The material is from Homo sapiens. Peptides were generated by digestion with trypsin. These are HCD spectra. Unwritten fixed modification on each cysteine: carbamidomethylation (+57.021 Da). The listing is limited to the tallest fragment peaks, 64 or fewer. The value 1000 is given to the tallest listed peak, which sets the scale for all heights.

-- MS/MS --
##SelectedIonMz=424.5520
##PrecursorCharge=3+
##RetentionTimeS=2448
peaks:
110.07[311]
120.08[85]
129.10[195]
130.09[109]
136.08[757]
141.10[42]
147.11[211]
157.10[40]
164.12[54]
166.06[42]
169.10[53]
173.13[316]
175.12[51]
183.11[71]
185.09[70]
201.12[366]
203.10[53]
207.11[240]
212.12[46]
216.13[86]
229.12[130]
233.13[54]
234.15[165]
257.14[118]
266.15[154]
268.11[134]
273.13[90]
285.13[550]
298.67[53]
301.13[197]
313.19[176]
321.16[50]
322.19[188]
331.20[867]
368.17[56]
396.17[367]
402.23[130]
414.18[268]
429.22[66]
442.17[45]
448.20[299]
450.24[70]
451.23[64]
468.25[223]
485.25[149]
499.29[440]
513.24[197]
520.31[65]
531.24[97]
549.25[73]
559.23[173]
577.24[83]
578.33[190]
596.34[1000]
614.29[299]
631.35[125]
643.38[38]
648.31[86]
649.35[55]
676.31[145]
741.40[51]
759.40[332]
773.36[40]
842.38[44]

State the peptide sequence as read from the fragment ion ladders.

For the precursor at m/z 424.5520 in charge state 3+, the neutral mass is 1270.634 Da.

y fragments, read from the C-terminus, starting with one water and one proton (19.018):
y1 147.11: +128.09 = K
y2 234.15: +87.04 = S
y3 331.20: +97.05 = P
y4 402.23: +71.03 = A
y5 499.29: +97.06 = P
y6 596.34: +97.05 = P
y7 759.40: +163.06 = Y
Between the last y ion and the whole peptide (MH+): 512.24 = residues left unassigned

b ladder (N-terminus first), start = proton (1.007):
b2 229.12: +228.11 = maybe D + L/I, or E + V, or M + P; order not shown
b4 513.24: +284.12 = maybe F + H; order not shown
b5 676.31: +163.07 = Y
b6 773.36: +97.05 = P

What the steps support is [228.11 Da][284.12 Da]YPPAPSK; they leave the rest open.

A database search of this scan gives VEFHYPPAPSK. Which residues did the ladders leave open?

228.11 = VE (calculated 228.111)
284.12 = FH (calculated 284.127)
Its calculated mass is 1270.635 Da, and the precursor gives 1270.634.

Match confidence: confident, 99%
Annotated peaks: [(110.07, "imm(H)"), (120.08, "imm(F)"), (129.10, "y1-H2O"), (130.09, "y1-NH3"), (136.08, "imm(Y)"), (141.10, "int(PA-CO)"), (147.11, "y1"), (157.10, "y3-H2O 2+"), (169.10, "int(PA)"), (185.09, "int(PS)"), (201.12, "a2"), (216.13, "y2-H2O"), (229.12, "b2"), (234.15, "y2"), (257.14, "int(FH-CO)"), (266.15, "int(PPA)"), (273.13, "int(HY-CO)"), (285.13, "int(FH)"), (298.67, "y6 2+"), (301.13, "int(HY)"), (313.19, "y3-H2O"), (331.20, "y3"), (396.17, "int(EFH-H2O)"), (402.23, "y4"), (414.18, "int(EFH)"), (429.22, "int(YPPA)"), (448.20, "int(FHY)"), (450.24, "int(PPAPS)"), (485.25, "a4"), (499.29, "y5"), (513.24, "b4"), (577.24, "int(EFHY)"), (578.33, "y6-H2O"), (596.34, "y6"), (648.31, "a5"), (676.31, "b5"), (741.40, "y7-H2O"), (759.40, "y7"), (773.36, "b6")]